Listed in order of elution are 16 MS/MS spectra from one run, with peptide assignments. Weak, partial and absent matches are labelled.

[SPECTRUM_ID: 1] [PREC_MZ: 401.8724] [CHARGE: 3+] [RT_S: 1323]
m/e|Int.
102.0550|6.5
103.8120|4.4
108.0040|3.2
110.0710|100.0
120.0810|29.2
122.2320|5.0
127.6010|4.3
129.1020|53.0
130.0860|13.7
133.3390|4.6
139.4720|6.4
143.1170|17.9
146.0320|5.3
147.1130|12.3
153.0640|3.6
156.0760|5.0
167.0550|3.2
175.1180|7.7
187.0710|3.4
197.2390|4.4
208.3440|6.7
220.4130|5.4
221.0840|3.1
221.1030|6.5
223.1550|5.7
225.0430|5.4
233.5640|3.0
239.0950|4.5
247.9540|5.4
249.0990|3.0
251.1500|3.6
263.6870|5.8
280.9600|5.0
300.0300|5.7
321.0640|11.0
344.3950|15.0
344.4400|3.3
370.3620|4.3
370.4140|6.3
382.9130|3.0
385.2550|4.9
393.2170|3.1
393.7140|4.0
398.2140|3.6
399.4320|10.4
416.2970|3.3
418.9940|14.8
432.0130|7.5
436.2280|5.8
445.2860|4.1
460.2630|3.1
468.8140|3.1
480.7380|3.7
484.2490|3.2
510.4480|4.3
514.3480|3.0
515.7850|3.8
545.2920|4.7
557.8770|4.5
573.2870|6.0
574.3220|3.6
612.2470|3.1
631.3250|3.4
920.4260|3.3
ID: HLQGHFAEHK
Certainty: likely, 80%
Precursor neutral mass: 1202.595 Da
Annotated peaks: immonium E at 102.06 | immonium H at 110.07 | immonium F at 120.08 | y1-H2O at 129.10 | y1-NH3 at 130.09 | y1 at 147.11 | a2 at 223.16 | b2 at 251.15 | b4 at 436.23 | y4 at 484.25 | a5 at 545.29 | b5 at 573.29 | y5 at 631.33 | b8 at 920.43

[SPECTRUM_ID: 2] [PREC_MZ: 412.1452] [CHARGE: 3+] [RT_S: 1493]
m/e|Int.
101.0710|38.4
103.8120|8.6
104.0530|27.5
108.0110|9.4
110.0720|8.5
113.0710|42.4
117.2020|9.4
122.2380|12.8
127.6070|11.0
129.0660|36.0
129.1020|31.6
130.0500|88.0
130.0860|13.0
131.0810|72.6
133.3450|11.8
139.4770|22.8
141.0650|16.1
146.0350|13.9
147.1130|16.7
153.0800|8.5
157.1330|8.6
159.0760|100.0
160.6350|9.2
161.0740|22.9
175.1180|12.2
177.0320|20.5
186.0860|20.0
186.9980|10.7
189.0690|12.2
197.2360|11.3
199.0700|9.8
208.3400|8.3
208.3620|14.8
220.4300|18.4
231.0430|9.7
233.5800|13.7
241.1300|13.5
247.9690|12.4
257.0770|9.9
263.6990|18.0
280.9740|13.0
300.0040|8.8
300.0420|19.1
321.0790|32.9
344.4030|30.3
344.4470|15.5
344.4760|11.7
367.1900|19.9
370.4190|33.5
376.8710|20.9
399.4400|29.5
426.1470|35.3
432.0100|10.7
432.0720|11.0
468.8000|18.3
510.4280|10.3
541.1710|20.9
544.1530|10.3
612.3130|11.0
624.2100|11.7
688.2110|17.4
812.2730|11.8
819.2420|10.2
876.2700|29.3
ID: none found
Precursor neutral mass: 1233.414 Da

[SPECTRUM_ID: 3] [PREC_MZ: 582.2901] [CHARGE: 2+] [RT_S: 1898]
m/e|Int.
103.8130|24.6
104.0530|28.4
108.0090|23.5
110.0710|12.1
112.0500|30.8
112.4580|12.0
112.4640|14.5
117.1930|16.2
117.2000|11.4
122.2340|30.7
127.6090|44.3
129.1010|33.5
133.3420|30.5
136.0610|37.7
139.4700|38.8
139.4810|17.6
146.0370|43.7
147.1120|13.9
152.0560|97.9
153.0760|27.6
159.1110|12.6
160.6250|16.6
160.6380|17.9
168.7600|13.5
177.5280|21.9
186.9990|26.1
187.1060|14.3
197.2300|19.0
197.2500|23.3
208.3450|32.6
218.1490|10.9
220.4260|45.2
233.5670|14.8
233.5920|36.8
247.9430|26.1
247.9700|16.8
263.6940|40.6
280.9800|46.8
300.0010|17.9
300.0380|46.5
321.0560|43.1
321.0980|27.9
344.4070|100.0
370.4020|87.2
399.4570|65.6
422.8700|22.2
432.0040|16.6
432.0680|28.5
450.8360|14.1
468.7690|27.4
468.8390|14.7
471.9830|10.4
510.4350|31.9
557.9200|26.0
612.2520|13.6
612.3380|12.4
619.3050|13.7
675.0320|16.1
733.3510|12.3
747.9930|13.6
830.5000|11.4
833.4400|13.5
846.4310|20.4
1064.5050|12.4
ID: VSMINGDDGKK
Certainty: probable, 85%
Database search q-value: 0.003
From protein: Glutamate--tRNA ligase (gltX, Q8XBN2)
Location: 227-237
Precursor neutral mass: 1162.566 Da
Peptide ends: one end was not made by the enzyme
Annotated peaks: immonium M at 104.05 | y1-H2O at 129.10 | y1 at 147.11 | a2 at 159.11 | b2 at 187.11 | y6 at 619.31 | y7 at 733.35 | y8 at 846.43 | y10 at 1064.51

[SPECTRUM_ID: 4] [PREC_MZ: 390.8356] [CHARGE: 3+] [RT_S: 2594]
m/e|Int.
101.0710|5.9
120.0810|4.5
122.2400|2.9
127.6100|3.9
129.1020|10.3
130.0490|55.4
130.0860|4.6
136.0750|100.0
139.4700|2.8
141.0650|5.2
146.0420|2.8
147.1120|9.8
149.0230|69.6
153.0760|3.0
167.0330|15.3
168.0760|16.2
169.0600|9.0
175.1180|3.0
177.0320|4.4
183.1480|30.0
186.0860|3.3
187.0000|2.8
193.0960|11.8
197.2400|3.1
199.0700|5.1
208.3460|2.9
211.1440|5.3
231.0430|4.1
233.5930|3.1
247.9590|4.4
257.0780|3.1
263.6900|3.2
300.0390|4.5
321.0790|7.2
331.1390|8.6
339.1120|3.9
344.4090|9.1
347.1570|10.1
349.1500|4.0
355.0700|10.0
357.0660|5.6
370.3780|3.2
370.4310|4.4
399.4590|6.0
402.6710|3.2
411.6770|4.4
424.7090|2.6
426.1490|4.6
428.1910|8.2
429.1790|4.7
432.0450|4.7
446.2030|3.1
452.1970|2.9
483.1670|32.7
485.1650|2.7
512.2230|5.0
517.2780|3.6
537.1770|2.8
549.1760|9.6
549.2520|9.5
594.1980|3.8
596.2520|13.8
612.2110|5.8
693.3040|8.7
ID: QGYPIGC[Glutathione]K
Certainty: probable, 90%
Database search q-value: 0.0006
From protein: Large ribosomal subunit protein uL5 (rplE, P62401)
Location: 81-88
Precursor neutral mass: 1169.485 Da
Annotated peaks: a1 at 101.07 | y1-H2O at 129.10 | y1-NH3 at 130.09 | immonium Y at 136.08 | y1 at 147.11 | b2-H2O at 168.08 | b2-NH3 at 169.06 | b2 at 186.09 | b3-H2O at 331.14 | b3 at 349.15 | y5 2+ at 411.68 | b4-H2O at 428.19 | b4-NH3 at 429.18 | b4 at 446.20 | y2-H2O at 537.18 | y3-H2O at 594.20 | y3 at 612.21

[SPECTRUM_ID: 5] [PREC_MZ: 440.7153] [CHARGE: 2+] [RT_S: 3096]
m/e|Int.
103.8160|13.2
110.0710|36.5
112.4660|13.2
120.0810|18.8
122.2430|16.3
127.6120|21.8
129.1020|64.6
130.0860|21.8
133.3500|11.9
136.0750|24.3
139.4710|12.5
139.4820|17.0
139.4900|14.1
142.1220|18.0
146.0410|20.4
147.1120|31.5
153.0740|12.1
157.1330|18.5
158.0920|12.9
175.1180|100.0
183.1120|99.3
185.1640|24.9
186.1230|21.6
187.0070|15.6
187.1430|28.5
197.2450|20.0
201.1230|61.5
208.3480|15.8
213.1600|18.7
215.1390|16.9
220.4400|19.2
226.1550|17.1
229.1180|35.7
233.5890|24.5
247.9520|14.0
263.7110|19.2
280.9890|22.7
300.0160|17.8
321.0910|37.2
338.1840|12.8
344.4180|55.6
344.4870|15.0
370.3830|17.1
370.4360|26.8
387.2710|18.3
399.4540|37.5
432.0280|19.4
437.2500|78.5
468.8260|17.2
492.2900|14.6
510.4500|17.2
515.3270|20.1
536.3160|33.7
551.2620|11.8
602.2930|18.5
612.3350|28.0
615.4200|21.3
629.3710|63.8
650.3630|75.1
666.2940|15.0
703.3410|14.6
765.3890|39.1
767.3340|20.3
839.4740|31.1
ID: ITDM[Oxidation]AWK
Certainty: possible, 60%
Other possibilities: ITDMAW[Oxidation]K (unlikely, 10%)
Positional isomers that this scan does not fully resolve.
Precursor neutral mass: 879.416 Da
Annotated peaks for the leading candidate: y1-H2O at 129.10 | y1-NH3 at 130.09 | y1 at 147.11 | a2 at 187.14 | b2 at 215.14 | y4 at 551.26 | y5-CH4SO at 602.29 | y5 at 666.29 | y6-CH4SO at 703.34 | y6 at 767.33

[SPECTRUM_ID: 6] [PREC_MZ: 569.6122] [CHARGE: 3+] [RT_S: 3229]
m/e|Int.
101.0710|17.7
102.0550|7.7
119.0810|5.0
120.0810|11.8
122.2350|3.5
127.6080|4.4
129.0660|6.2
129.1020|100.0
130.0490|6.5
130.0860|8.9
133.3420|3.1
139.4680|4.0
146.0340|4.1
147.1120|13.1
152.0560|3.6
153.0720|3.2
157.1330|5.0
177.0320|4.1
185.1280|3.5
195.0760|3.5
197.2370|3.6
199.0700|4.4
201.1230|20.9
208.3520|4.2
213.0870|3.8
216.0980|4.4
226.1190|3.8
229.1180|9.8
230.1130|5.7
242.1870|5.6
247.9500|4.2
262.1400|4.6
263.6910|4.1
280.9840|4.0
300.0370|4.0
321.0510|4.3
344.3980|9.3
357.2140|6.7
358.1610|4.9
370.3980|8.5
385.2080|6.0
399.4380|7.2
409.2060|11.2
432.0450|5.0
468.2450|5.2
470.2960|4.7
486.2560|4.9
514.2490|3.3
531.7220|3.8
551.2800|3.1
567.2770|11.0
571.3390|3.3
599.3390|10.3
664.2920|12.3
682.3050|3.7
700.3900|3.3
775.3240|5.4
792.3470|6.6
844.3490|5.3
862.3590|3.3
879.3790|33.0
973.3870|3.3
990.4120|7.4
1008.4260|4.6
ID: LKDLETQSQD[Dehydrated]GTFDK
Certainty: probable, 85%
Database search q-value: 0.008
From protein: Small ribosomal subunit protein uS2 (rpsB, P0A7V2)
Location: 114-128
Precursor neutral mass: 1705.815 Da
Annotated peaks: immonium Q at 101.07 | immonium E at 102.06 | immonium F at 120.08 | y1-H2O at 129.10 | y1-NH3 at 130.09 | y1 at 147.11 | b2 at 242.19 | y2 at 262.14 | b3 at 357.21 | DLE internal at 358.16 | y3 at 409.21 | b4 at 470.30 | KDLE internal at 486.26 | y5 at 567.28 | b5 at 599.34 | y6 at 664.29 | b6 at 700.39 | y7-NH3 at 775.32 | y7 at 792.35 | y8-NH3 at 862.36 | y8 at 879.38 | y9-NH3 at 990.41

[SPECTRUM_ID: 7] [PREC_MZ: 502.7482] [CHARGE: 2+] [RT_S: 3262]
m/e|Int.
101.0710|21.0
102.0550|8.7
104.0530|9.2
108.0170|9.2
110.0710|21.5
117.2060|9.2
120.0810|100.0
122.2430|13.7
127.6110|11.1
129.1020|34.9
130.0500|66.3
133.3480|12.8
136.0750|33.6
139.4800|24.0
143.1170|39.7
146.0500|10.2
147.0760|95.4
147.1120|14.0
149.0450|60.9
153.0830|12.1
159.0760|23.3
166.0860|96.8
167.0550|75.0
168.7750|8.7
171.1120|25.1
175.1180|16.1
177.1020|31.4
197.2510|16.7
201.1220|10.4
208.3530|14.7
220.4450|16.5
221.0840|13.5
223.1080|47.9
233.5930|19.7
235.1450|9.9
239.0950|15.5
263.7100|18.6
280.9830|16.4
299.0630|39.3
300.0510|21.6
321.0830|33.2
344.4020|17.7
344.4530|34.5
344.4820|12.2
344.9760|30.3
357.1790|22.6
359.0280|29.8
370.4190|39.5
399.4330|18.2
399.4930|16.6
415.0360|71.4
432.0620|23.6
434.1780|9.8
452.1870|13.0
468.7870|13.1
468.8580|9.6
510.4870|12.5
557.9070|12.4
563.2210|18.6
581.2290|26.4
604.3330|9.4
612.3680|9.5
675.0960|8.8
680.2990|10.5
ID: unidentified
Precursor neutral mass: 1003.482 Da

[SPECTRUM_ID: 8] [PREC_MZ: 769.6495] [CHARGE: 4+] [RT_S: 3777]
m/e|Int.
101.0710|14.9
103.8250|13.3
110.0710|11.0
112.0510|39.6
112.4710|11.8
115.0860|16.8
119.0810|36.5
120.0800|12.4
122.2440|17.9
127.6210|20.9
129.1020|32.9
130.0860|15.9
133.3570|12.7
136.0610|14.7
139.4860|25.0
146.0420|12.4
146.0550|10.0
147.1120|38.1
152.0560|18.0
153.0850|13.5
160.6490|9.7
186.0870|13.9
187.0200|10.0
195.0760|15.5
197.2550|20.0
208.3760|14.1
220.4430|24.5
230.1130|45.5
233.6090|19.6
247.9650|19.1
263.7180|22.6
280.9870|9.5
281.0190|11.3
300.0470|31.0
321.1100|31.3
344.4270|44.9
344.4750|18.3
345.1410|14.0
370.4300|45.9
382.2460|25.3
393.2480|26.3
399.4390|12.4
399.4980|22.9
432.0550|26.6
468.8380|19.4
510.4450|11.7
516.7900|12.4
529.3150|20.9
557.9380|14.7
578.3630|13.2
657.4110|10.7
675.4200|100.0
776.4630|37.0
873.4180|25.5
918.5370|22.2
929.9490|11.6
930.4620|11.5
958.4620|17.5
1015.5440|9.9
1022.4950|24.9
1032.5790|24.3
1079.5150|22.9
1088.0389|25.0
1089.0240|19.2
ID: no reliable match
Precursor neutral mass: 3074.569 Da

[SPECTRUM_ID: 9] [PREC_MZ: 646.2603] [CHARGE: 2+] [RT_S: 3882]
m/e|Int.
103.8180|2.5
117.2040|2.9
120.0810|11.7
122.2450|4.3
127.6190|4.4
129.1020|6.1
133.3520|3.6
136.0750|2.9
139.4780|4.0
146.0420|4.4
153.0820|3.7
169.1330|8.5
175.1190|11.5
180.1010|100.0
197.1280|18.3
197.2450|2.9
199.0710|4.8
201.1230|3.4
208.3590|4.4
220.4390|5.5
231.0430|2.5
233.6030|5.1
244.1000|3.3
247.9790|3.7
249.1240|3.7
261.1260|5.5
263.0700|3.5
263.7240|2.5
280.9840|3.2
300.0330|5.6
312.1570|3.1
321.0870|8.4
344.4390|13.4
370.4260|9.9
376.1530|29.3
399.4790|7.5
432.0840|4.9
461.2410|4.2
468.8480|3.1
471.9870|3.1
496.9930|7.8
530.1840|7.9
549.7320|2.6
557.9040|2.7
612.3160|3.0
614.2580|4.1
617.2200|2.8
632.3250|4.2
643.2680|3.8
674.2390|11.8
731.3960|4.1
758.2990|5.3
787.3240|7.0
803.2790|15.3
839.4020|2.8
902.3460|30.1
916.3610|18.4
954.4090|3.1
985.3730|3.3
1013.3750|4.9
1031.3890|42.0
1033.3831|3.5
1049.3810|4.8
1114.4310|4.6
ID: LM[Oxidation]DLGC[Glutathione]YR
Certainty: probable, 85%
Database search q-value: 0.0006
Precursor neutral mass: 1290.506 Da
Annotated peaks: immonium Y at 136.08 | y1 at 175.12 | b2-CH4SO at 197.13 | b2 at 261.13 | b3-CH4SO at 312.16 | b3 at 376.15 | parent-CH4SO 2+ at 614.26 | y4 at 803.28 | y5 at 916.36 | y6-H2O at 1013.38 | y6 at 1031.39 | y7-CH4SO at 1114.43

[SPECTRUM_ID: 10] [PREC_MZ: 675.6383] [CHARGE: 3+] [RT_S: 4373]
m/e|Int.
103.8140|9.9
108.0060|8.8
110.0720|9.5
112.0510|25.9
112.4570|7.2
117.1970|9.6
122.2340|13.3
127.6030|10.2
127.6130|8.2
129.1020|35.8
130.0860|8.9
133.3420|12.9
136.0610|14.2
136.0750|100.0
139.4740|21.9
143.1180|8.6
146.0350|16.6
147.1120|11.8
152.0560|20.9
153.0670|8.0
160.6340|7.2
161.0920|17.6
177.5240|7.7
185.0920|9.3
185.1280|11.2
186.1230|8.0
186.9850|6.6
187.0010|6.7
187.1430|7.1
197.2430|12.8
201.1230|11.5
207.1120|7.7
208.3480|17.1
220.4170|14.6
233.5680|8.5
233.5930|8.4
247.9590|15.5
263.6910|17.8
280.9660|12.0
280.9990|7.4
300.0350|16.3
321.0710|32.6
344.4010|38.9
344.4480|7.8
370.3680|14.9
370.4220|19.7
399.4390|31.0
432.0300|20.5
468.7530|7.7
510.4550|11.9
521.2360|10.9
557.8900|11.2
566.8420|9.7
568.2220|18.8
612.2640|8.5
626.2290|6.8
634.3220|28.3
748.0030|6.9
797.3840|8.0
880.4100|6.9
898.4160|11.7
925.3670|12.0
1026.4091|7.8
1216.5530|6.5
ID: KDGGYLYTTTDIAC[Glutathione]AK
Certainty: probable, 90%
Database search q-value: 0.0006
From protein: Arginine--tRNA ligase (argS, Q8XCH2)
Location: 307-322
Precursor neutral mass: 2023.893 Da
Annotated peaks: y1-H2O at 129.10 | y1-NH3 at 130.09 | immonium Y at 136.08 | y1 at 147.11 | y2-NH3 at 201.12 | b5 at 521.24 | y3 at 626.23 | b6 at 634.32 | b7 at 797.38 | b8-H2O at 880.41 | b8 at 898.42 | y6 at 925.37 | y7 at 1026.41

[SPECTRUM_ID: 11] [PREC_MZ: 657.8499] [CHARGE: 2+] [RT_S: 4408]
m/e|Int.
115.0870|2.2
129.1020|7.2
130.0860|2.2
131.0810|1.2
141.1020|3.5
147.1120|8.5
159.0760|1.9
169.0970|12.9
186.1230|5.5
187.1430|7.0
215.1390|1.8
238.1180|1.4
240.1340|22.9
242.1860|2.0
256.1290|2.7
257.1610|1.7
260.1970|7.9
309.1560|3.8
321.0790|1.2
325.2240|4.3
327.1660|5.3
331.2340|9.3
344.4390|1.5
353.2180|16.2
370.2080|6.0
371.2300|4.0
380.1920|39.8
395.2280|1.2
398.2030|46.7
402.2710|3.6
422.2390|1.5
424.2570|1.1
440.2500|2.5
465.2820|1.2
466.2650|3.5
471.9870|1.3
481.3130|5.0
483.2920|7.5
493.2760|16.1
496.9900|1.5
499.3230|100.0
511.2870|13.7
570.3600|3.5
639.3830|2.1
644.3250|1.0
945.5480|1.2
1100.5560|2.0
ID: no peptide assigned
Precursor neutral mass: 1313.685 Da

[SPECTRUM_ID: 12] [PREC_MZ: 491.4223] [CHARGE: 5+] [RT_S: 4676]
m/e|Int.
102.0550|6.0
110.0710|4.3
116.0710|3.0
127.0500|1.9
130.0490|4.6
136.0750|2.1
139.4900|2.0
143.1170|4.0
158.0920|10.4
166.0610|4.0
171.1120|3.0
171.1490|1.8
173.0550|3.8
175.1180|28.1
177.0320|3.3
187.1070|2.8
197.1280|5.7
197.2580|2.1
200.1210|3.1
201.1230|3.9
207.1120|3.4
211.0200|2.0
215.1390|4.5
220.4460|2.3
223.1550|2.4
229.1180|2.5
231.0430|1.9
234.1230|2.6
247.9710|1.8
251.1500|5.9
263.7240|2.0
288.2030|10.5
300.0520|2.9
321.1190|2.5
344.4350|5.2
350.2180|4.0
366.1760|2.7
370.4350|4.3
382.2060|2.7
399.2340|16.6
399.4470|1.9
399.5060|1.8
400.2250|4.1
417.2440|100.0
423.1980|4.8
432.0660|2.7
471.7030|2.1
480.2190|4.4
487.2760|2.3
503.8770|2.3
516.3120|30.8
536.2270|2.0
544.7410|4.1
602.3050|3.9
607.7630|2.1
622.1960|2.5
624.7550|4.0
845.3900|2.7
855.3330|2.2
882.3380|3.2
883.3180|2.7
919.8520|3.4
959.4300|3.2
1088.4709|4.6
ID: LHVHDENNEC[Glutathione]GIGDVVEIR
Certainty: possible, 40%
Precursor neutral mass: 2452.075 Da
Annotated peaks: immonium E at 102.06 | immonium H at 110.07 | GI-CO internal at 143.12 | y1-NH3 at 158.09 | GI internal at 171.11 | GD internal at 173.06 | y1 at 175.12 | y3-H2O 2+ at 200.12 | VE-CO internal at 201.12 | a2 at 223.16 | VE internal at 229.12 | b2 at 251.15 | y2 at 288.20 | b3 at 350.22 | b6 2+ at 366.18 | y3-H2O at 399.23 | y3 at 417.24 | b7 2+ at 423.20 | b8-NH3 2+ at 471.70 | b8 2+ at 480.22 | b4 at 487.28 | y4 at 516.31 | b9-NH3 2+ at 536.23 | b9 2+ at 544.74 | b5 at 602.31 | b7 at 845.39 | b14 2+ at 919.85 | b8 at 959.43 | b9 at 1088.47

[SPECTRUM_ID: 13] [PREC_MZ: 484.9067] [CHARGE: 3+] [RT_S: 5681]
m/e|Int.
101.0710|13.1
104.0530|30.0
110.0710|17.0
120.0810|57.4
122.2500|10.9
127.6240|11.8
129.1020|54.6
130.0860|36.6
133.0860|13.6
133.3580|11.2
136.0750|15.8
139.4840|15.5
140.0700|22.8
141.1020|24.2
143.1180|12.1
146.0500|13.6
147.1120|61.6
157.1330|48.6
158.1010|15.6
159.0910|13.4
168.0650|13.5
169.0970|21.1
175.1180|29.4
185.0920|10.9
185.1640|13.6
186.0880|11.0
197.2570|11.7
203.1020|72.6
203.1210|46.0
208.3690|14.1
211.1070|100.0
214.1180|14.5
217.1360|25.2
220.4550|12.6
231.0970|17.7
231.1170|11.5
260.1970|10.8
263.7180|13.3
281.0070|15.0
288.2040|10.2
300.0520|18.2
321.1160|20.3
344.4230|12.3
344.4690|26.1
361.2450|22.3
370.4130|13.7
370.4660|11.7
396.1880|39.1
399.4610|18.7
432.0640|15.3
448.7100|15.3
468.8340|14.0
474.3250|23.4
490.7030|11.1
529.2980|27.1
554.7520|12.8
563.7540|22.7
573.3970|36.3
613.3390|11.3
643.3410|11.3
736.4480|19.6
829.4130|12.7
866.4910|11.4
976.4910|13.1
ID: GGVIPGEYIPAVDK with a calcium ion in place of two protons (+37.947 Da) (unlocalised)
Certainty: possible, 40%
Precursor neutral mass: 1451.698 Da
Annotated peaks: y1-H2O at 129.10 | y1-NH3 at 130.09 | immonium Y at 136.08 | y1 at 147.11 | b3 at 214.12 | y5 at 529.30 | y10-H2O 2+ at 554.75 | y10 2+ at 563.75

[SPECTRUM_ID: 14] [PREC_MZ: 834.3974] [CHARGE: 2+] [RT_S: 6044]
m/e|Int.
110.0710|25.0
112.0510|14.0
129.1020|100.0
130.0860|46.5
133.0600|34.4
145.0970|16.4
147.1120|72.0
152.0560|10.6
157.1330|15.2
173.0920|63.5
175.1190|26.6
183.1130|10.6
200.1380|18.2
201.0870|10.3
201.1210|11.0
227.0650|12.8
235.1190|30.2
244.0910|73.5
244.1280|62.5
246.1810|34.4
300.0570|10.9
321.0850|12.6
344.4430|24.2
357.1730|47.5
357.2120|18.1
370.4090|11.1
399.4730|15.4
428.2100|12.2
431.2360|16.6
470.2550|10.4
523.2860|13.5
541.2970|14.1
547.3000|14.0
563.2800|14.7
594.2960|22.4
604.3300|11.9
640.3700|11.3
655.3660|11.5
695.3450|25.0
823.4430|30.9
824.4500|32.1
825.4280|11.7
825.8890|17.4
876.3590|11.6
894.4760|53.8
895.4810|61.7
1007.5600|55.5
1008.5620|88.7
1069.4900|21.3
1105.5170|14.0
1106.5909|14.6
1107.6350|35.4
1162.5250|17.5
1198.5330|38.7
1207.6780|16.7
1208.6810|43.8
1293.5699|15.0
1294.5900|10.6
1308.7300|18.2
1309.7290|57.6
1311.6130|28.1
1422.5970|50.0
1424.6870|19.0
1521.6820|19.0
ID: DQLLENLQEGMEVK + a sodium ion in place of a proton (+21.982 Da) (site open)
Certainty: probable, 90%
From protein: Small ribosomal subunit protein bS1 (rpsA, P0AG69)
Location: 183-196
Precursor neutral mass: 1666.780 Da
Annotated peaks: y1-H2O at 129.10 | y1-NH3 at 130.09 | y1 at 147.11 | b2-NH3 at 227.07 | b2 at 244.09 | y2 at 246.18 | b3 at 357.17 | y3-H2O at 357.21 | b4 at 470.26 | y5 at 563.28 | parent-NH3 2+ at 825.89 | y9 at 1069.49 | b9 at 1105.52 | b10 at 1162.53 | y10 at 1198.53 | b11 at 1293.57 | y11-NH3 at 1294.59 | y11 at 1311.61 | b12 at 1422.60 | y12 at 1424.69 | b13 at 1521.68

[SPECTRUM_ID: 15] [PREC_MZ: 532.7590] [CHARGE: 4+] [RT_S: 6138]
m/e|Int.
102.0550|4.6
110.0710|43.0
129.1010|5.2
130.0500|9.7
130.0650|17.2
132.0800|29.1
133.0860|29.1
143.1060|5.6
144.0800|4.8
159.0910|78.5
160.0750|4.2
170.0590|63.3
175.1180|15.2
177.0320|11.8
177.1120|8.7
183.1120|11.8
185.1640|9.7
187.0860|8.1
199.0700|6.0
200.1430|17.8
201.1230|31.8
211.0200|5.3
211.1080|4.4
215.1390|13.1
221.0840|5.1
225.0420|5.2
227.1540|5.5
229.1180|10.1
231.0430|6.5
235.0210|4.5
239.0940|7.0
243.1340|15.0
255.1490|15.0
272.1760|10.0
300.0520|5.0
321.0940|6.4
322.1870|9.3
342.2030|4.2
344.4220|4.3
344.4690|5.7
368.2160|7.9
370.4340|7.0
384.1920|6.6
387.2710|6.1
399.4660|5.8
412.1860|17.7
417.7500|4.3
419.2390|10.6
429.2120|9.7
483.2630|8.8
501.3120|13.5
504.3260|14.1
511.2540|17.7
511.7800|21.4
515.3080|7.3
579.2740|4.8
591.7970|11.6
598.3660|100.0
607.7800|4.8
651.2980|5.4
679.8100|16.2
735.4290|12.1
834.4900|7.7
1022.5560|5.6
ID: WLEVLGC[Glutathione]GMVHPNVLR
Certainty: likely, 70%
Precursor neutral mass: 2127.007 Da
Annotated peaks: immonium E at 102.06 | immonium H at 110.07 | immonium W at 159.09 | y1 at 175.12 | a2 at 272.18 | LEV internal at 342.20 | y6 2+ at 368.22 | y3 at 387.27 | y7 2+ at 417.75 | b3 at 429.21 | y4 at 501.31 | y9 2+ at 511.78 | y5 at 598.37 | y6 at 735.43 | y7 at 834.49 | y9 at 1022.56

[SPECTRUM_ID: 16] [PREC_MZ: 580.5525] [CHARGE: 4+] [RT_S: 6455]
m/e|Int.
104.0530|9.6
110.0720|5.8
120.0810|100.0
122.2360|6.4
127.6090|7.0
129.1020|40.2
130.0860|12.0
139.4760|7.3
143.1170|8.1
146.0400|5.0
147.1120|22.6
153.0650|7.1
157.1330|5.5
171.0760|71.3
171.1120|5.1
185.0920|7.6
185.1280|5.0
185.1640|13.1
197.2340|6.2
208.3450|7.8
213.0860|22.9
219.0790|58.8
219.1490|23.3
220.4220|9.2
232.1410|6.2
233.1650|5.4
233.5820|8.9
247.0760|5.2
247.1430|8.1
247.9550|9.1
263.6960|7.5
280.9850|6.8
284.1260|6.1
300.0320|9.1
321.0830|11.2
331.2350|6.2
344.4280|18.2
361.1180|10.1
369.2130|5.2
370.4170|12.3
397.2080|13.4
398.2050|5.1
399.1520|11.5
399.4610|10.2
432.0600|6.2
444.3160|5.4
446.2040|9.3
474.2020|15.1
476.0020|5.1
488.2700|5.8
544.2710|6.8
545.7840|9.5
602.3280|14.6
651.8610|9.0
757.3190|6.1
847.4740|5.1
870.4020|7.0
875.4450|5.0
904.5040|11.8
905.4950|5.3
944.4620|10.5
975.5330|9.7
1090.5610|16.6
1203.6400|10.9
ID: DMGGLPDALFVIDAGHEHIAIK
Certainty: likely, 75%
Precursor neutral mass: 2318.181 Da
Annotated peaks: immonium M at 104.05 | immonium H at 110.07 | immonium F at 120.08 | y1-H2O at 129.10 | y1-NH3 at 130.09 | GL-CO internal at 143.12 | y1 at 147.11 | AL-CO internal at 157.13 | GL internal at 171.11 | PD-CO internal at 185.09 | AL internal at 185.13 | PD internal at 213.09 | a2 at 219.08 | FV-CO internal at 219.15 | b2 at 247.08 | FV internal at 247.14 | PDA internal at 284.13 | y3 at 331.24 | b4 at 361.12 | LPDA internal at 397.21 | y4 at 444.32 | a5 at 446.20 | b5 at 474.20 | y9 2+ at 488.27 | y10 2+ at 545.78 | y11 2+ at 602.33 | y12 2+ at 651.86 | b8 at 757.32 | y7 at 847.47 | b9 at 870.40 | y8 at 904.50 | y9 at 975.53 | y10 at 1090.56 | y11 at 1203.64

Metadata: Experimental condition: material: cell-free expression reaction (PURE system); time: 16 h at 37 °C; extract: tryptic digest. Digestion: trypsin. Run on Q Exactive.